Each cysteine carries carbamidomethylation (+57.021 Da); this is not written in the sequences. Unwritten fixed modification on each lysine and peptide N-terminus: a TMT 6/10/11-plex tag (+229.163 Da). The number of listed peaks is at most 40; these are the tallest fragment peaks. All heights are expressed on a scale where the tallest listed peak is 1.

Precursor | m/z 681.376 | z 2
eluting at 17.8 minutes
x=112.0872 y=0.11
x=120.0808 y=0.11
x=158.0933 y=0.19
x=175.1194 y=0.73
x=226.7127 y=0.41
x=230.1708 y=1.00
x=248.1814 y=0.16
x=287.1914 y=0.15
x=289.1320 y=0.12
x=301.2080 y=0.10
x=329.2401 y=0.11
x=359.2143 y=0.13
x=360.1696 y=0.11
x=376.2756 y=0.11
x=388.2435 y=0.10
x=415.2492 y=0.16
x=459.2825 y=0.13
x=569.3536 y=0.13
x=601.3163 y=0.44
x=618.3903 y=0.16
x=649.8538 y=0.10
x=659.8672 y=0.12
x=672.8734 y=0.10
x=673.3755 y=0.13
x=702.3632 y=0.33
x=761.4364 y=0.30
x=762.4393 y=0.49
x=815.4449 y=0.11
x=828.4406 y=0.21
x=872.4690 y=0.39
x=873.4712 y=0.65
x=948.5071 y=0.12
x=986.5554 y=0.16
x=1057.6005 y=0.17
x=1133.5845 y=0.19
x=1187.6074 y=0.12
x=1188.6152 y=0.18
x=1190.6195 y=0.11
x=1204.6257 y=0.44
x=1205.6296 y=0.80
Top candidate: GQADTIGIAMR, probability 90%
Mods: only the fixed ones
Theoretical neutral mass: 1360.7336 Da
Share of listed intensity explained: 42%
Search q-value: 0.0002
From protein: DNA-directed RNA polymerase subunit alpha (rpoA, P56762)
Position in protein: 40-50
Protein's organism: Arabidopsis thaliana
Measured neutral mass: 1360.737 Da
What each peak is:
  230.1708 whole tag
  175.1194 y1
  601.3163 b4
  872.4690 b7
  702.3632 b5
  761.4364 y7
  158.0933 y1-17
  415.2492 b2
  287.1914 b1
  289.1320 y2-17
  112.0872 immonium R-17
  360.1696 y3-17
  815.4449 b6

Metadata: Sample source (organism): Arabidopsis thaliana. Experimental condition: material: whole seedlings. Cleavage enzyme: trypsin. Fragmentation by HCD; spectra measured on Q Exactive.